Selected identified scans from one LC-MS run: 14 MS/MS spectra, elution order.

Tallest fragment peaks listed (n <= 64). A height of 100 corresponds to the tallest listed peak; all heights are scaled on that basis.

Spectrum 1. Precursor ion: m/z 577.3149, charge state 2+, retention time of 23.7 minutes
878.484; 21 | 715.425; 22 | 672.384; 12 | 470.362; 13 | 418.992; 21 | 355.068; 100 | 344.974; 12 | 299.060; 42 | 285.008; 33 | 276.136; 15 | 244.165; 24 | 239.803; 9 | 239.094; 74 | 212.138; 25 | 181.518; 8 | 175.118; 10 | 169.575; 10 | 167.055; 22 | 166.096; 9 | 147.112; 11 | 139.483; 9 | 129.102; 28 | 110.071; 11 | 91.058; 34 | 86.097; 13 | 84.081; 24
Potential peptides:
#1 M(+15.99)KYVTLASPK (confidence 90%)
Annotation: y(1)+ at 147.112 | y(2)+ at 244.165 | y(7)+ at 715.425 | y(8)+ at 878.484 | b(2)+ at 276.136 | y(1)-H2O+ at 129.102 | b(2)-CH4SO+ at 212.138 | imm K-NH3 at 84.081 | imm L/I at 86.097

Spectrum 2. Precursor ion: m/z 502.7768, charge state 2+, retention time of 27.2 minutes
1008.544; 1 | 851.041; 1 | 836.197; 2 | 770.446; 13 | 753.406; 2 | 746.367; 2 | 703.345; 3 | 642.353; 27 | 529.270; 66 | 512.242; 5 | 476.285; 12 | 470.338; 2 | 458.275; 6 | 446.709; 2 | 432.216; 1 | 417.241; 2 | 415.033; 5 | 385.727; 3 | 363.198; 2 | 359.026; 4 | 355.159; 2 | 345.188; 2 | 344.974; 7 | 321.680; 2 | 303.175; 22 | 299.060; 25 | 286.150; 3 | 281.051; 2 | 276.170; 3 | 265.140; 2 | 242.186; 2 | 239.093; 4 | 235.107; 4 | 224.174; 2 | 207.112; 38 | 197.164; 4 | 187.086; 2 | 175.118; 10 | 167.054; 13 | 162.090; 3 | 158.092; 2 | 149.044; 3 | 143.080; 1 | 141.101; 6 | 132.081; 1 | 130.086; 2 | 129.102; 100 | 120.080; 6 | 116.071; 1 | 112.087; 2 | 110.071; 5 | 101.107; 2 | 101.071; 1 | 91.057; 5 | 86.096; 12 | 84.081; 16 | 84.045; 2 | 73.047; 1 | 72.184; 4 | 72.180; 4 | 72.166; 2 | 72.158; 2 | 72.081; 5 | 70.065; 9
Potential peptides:
#1 SFKLPEQR (confidence 99%)
Annotation: y(1)+ at 175.118 | y(2)+ at 303.175 | y(3)+ at 432.216 | y(4)+ at 529.270 | y(4)++ at 265.140 | y(5)+ at 642.353 | y(5)++ at 321.680 | y(6)+ at 770.446 | y(6)++ at 385.727 | b(2)+ at 235.107 | b(3)+ at 363.198 | b(4)+ at 476.285 | y(1)-NH3+ at 158.092 | y(2)-NH3+ at 286.150 | y(4)-NH3+ at 512.242 | b(3)-H2O+ at 345.188 | b(4)-H2O+ at 458.275 | a(2)+ at 207.112 | int. KL at 242.186 | int. FK at 276.170 | int. PEQ at 355.159 | imm P at 70.065 | imm E-H2O at 84.045 | imm K-NH3 at 84.081 | imm L/I at 86.096 | imm Q at 101.071 | imm K at 101.107 | imm R-NH3 at 112.087 | imm F at 120.080

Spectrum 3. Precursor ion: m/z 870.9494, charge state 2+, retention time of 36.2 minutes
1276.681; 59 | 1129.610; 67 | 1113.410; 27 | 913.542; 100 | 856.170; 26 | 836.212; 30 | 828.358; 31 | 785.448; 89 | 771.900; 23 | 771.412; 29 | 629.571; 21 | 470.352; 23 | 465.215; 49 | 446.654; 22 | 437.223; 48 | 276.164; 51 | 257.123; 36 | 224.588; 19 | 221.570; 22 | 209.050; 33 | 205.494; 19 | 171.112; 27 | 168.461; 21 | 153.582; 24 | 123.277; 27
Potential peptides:
#1 AQGAHFTDKPLGLETR (confidence 90%)
Annotation: y(2)+ at 276.164 | y(7)+ at 785.448 | y(8)+ at 913.542 | y(10)+ at 1129.610 | y(11)+ at 1276.681 | y(14)++ at 771.412 | b(3)+ at 257.123 | b(5)+ at 465.215 | b(8)+ at 828.358 | a(5)+ at 437.223 | int. LG at 171.112

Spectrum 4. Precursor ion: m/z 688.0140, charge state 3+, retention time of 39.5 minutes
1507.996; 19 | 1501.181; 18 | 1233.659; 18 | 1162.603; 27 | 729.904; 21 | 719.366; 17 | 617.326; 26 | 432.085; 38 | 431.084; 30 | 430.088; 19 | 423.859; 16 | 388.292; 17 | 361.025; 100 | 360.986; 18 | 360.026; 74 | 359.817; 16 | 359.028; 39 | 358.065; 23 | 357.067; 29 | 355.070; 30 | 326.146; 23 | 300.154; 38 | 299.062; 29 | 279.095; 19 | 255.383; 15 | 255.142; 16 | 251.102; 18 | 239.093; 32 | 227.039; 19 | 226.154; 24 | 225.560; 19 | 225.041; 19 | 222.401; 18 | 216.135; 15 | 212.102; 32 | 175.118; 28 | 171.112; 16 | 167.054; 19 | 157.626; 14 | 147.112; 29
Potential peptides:
#1 YDPNNPKAPNSDRFVLSK (confidence 90%)
Annotation: y(1)+ at 147.112 | y(10)+ at 1162.603 | y(11)+ at 1233.659 | y(11)++ at 617.326 | y(13)++ at 729.904 | b(2)+ at 279.095 | y(2)-H2O+ at 216.135 | a(2)+ at 251.102

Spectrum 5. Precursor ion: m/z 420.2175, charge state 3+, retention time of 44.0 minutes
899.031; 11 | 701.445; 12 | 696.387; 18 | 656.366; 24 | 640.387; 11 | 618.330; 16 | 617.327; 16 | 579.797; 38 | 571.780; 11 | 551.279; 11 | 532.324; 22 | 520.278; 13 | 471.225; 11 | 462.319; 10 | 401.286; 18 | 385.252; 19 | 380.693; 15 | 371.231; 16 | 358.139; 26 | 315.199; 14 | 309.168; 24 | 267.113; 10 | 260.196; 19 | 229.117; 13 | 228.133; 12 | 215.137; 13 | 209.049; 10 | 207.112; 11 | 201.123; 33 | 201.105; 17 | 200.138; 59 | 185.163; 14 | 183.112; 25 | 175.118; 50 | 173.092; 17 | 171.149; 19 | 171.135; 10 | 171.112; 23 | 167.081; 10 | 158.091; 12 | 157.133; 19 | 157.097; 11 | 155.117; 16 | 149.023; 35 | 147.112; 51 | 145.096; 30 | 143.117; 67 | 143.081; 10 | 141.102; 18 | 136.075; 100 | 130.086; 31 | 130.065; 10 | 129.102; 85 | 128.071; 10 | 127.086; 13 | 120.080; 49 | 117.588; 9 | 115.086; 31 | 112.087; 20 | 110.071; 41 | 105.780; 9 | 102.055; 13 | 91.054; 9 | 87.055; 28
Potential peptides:
#1 NITAGANPMEIK (confidence 90%)
Annotation: y(1)+ at 147.112 | y(2)+ at 260.196 | y(4)+ at 520.278 | y(5)+ at 617.327 | y(5)++ at 309.168 | b(2)+ at 228.133 | y(1)-H2O+ at 129.102 | y(1)-NH3+ at 130.086 | y(3)-H2O+ at 371.231 | a(1)+ at 87.055 | a(2)+ at 200.138 | imm E at 102.055

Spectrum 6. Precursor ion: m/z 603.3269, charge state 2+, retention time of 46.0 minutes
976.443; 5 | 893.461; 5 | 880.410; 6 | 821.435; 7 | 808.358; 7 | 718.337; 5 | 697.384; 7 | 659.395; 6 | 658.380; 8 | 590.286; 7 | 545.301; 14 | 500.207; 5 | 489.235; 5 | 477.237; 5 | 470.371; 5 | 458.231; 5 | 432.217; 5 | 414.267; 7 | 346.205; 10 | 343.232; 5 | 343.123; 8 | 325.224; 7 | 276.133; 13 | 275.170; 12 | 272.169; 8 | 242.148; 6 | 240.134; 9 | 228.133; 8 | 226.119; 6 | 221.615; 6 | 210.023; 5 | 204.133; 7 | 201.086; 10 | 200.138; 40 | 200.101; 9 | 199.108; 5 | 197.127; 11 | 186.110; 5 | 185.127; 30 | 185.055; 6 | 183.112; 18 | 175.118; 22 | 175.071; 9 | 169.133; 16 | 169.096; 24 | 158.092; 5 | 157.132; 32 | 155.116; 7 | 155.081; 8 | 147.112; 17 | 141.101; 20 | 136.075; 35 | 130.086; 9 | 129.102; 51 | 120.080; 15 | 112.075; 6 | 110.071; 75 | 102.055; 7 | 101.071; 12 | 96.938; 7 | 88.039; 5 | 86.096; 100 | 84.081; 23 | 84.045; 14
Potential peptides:
#1 LAEAYLAQAAGK (confidence 99%)
Annotation: y(1)+ at 147.112 | y(2)+ at 204.133 | y(3)+ at 275.170 | y(4)+ at 346.205 | y(6)+ at 545.301 | y(7)+ at 658.380 | b(2)+ at 185.127 | y(1)-H2O+ at 129.102 | y(1)-NH3+ at 130.086 | a(2)+ at 157.132 | int. AAG at 200.101 | imm E-H2O at 84.045 | imm K-NH3 at 84.081 | imm L/I at 86.096 | imm Q at 101.071 | imm E at 102.055 | imm Y at 136.075

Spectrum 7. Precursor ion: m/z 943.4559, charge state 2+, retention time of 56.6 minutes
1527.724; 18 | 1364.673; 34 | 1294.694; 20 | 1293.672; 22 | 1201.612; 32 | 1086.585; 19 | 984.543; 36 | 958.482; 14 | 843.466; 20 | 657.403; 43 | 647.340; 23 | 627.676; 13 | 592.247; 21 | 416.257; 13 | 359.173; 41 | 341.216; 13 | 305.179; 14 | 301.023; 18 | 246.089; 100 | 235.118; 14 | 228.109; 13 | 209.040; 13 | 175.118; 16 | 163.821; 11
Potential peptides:
#1 MNIYYDKDADIQQIR (confidence 99%)
Annotation: y(1)+ at 175.118 | y(3)+ at 416.257 | y(5)+ at 657.403 | y(7)+ at 843.466 | y(8)+ at 958.482 | y(9)+ at 1086.585 | y(10)+ at 1201.612 | y(11)+ at 1364.673 | y(12)+ at 1527.724 | b(2)+ at 246.089 | b(3)+ at 359.173

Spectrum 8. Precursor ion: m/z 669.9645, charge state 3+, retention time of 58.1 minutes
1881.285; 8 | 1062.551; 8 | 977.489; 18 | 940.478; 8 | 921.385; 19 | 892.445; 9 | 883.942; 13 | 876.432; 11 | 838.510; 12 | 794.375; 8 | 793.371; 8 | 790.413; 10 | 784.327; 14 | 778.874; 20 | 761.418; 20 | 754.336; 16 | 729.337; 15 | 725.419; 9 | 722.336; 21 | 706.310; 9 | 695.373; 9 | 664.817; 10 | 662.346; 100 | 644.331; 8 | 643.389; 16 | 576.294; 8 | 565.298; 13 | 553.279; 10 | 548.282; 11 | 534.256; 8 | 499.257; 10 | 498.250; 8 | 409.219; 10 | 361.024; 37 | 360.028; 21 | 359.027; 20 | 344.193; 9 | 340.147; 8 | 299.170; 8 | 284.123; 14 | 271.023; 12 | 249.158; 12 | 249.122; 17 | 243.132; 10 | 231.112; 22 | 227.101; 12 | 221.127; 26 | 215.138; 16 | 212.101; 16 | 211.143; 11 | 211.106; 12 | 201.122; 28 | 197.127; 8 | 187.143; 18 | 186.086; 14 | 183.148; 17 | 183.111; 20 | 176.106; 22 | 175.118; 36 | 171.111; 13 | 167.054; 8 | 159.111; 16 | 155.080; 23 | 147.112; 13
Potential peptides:
#1 LGQSDPTM(+15.99)LQHDMEAYR (confidence 90%)
Annotation: y(1)+ at 175.118 | y(3)+ at 409.219 | y(6)+ at 784.327 | y(7)+ at 921.385 | y(12)++ at 754.336 | b(2)+ at 171.111 | b(3)+ at 299.170 | y(12)-CH4SO++ at 722.336

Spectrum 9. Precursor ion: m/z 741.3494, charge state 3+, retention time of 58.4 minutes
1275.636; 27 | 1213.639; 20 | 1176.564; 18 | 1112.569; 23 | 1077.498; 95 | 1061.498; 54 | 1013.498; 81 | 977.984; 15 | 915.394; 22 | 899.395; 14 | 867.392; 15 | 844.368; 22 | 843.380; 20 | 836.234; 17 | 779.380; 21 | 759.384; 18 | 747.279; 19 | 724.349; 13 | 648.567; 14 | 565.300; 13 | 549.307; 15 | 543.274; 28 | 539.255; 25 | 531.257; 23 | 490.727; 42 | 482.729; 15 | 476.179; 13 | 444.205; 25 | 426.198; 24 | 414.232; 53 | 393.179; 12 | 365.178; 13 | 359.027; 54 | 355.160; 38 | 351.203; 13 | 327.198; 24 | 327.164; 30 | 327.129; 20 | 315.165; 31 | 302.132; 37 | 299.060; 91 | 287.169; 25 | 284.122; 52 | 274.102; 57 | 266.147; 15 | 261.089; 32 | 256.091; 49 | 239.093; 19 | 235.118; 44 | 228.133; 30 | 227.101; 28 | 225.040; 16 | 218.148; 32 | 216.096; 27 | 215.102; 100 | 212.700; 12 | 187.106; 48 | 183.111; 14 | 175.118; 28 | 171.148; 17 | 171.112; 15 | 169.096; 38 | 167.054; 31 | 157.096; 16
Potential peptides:
#1 VDSAMESGAVVVPHYDSM(+15.99)IAK (confidence 90%)
Annotation: y(2)+ at 218.148 | y(5)+ at 565.300 | y(7)+ at 843.380 | y(8)++ at 490.727 | y(9)+ at 1077.498 | y(9)++ at 539.255 | y(10)+ at 1176.564 | y(11)+ at 1275.636 | b(2)+ at 215.102 | b(3)+ at 302.132 | y(9)-CH4SO+ at 1013.498 | y(10)-CH4SO+ at 1112.569 | b(3)-H2O+ at 284.122 | b(4)-H2O+ at 355.160 | a(2)+ at 187.106 | int. SGA at 216.096 | int. GAV at 228.133 | int. DSA-H2O at 256.091 | int. DSA at 274.102 | int. SGAV at 315.165 | int. PHYDSM(+15.99) at 747.279

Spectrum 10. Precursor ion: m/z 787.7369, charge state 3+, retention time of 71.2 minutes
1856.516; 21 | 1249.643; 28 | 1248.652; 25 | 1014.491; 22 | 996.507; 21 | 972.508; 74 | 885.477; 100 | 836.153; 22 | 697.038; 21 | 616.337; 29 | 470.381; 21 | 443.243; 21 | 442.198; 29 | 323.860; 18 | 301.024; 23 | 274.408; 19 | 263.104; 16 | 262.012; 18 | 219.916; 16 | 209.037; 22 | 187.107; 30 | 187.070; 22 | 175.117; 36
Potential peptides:
#1 IQGNDSGQTIVYLSPATGEVVGR (confidence 90%)
Annotation: y(1)+ at 175.117 | y(6)+ at 616.337 | y(9)+ at 885.477 | y(9)++ at 443.243 | y(10)+ at 972.508 | y(12)+ at 1248.652 | b(10)+ at 1014.491 | int. GE at 187.070

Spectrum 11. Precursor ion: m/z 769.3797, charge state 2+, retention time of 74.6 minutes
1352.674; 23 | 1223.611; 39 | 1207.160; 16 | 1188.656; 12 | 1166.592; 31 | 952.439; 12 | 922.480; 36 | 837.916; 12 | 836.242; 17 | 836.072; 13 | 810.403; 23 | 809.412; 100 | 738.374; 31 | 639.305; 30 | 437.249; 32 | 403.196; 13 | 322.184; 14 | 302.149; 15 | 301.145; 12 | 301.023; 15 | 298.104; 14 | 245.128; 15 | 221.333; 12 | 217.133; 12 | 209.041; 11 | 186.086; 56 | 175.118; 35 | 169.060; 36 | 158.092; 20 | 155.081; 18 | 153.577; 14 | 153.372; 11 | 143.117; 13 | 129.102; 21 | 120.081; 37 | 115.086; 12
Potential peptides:
#1 GQEGPFIAVSDYVR (confidence 90%)
Annotation: y(1)+ at 175.118 | y(3)+ at 437.249 | y(5)+ at 639.305 | y(6)+ at 738.374 | y(7)+ at 809.412 | y(12)+ at 1352.674 | b(2)+ at 186.086 | b(2)-NH3+ at 169.060 | b(3)-NH3+ at 298.104 | a(2)+ at 158.092 | int. GP at 155.081 | int. PF-CO at 217.133 | int. PF at 245.128 | int. GPF at 302.149 | imm F at 120.081

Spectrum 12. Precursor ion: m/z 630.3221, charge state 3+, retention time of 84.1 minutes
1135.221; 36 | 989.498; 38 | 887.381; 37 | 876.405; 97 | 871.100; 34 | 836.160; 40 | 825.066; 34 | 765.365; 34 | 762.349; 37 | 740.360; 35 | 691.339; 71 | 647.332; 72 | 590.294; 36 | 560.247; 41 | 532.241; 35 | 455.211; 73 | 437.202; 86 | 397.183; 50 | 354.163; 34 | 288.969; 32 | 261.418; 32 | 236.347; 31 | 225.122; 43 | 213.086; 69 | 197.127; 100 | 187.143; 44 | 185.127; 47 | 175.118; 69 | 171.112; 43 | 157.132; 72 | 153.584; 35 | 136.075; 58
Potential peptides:
#1 ALGAFEPTLINDTELER (confidence 90%)
Annotation: y(1)+ at 175.118 | y(5)+ at 647.332 | y(6)+ at 762.349 | y(7)+ at 876.405 | y(8)+ at 989.498 | b(2)+ at 185.127 | a(2)+ at 157.132

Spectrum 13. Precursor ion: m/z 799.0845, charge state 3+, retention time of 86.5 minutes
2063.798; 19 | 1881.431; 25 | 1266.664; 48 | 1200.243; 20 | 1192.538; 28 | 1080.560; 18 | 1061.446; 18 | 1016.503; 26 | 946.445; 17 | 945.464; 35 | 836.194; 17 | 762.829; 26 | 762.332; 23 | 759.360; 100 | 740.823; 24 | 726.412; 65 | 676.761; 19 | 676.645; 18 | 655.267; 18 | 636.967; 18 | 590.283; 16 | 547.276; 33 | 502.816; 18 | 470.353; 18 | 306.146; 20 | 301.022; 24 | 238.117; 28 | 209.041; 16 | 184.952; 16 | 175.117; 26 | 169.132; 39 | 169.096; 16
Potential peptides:
#1 DRVELLPASVEGLASVPDGTVDR (confidence 90%)
Annotation: y(1)+ at 175.117 | y(5)+ at 547.276 | y(7)+ at 759.360 | y(9)+ at 945.464 | y(10)+ at 1016.503 | b(6)+ at 726.412 | b(12)+ at 1266.664

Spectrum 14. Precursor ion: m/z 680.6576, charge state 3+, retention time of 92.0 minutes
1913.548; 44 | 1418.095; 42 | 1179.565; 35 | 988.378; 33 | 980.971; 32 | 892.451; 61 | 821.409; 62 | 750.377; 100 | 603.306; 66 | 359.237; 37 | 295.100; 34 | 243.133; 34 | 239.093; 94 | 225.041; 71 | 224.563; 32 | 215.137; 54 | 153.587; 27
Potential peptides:
#1 IESAGFGAQSAEAAFEDAIR (confidence 90%)
Annotation: y(3)+ at 359.237 | y(5)+ at 603.306 | y(6)+ at 750.377 | y(7)+ at 821.409 | y(8)+ at 892.451 | y(11)+ at 1179.565 | b(2)+ at 243.133 | a(2)+ at 215.137

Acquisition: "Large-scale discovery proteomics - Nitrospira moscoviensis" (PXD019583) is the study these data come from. Taxonomy: Nitrospira moscoviensis. The proteins were cleaved with trypsin. Instrument: Q Exactive.